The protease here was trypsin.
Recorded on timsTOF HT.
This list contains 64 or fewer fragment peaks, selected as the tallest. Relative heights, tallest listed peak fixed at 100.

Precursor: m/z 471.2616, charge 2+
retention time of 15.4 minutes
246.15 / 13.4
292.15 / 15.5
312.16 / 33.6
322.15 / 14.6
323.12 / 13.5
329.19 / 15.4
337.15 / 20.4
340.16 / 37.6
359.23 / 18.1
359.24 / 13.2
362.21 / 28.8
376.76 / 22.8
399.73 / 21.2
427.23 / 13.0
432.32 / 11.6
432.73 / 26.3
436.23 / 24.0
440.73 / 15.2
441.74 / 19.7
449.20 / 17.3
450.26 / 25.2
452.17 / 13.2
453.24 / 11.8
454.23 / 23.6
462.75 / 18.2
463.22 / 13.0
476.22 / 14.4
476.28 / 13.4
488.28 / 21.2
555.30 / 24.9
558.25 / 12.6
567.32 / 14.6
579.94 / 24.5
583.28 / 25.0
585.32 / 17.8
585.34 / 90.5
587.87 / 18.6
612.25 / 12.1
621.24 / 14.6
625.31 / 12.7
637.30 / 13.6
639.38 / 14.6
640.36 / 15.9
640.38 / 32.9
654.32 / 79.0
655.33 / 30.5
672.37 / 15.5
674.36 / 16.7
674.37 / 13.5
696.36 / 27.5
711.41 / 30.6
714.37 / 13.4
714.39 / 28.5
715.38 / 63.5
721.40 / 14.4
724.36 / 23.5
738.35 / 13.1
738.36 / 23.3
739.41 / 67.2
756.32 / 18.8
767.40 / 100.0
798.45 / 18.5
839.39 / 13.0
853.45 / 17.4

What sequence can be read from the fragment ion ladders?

Given a precursor m/z of 471.2616 and a charge of 2+, the neutral mass equals 940.509 Da.

Reading the y ions from the C-terminus, with water plus a proton (19.018) as the start:
y ion 359.24: +340.22 = a stretch of undetermined residues
y ion 488.28: +129.04 = E
y ion 585.34: +97.06 = P
y ion 714.37: +129.03 = E
Whole peptide (MH+) minus the last y ion: 227.15 = a gap that fits A + R, or K + V, or L/I + N, or Q + V (order open)

In the b series, reading runs from the N-terminus and begins at a proton (1.007):
b ion 454.23: +453.22 = a stretch of undetermined residues
b ion 583.28: +129.05 = E
b ion 654.32: +71.04 = A
b ion 767.40: +113.08 = L/I
Taking water and the last b ion from MH+ leaves 156.11 = R

That gives <gap 227.15>EPEALR; these steps do not settle the rest. Mass does not tell L from I, so L stands for either.

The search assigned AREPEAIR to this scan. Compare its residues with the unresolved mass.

AR weighs 227.138, for the gap of 227.15.
Calculated mass 940.509 Da; observed 940.509 Da.

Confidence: near certain
Matched peaks: 292.15 b5++, 329.19 a3, 340.16 b3-NH3, 359.24 y3, 427.23 y7-NH3++, 436.23 b4-H2O, 454.23 b4, 462.75 prec-NH3++, 488.28 y4, 567.32 y5-H2O, 583.28 b5, 585.34 y5, 637.30 b6-NH3, 654.32 b6, 696.36 y6-H2O, 714.37 y6, 739.41 a7, 767.40 b7, 853.45 y7-NH3